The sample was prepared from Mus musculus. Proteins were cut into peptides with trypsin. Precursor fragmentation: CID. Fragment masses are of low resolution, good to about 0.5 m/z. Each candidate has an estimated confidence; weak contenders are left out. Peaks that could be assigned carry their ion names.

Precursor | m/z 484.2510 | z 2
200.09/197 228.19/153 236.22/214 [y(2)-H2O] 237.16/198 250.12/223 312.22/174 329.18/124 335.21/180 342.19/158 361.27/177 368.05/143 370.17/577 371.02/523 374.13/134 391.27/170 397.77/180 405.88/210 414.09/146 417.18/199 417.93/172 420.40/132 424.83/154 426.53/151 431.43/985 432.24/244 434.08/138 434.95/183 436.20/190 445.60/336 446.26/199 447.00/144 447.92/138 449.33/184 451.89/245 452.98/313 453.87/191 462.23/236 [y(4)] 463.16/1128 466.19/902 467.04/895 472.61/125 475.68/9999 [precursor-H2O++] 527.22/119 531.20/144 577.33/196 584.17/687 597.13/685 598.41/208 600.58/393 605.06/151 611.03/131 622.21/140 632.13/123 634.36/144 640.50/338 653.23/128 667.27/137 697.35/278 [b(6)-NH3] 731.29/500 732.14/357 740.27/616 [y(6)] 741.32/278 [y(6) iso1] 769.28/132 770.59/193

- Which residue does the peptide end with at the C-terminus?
  It is lysine (K).

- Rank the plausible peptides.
  1) QVYDAHTK[+6.0201], probability 95%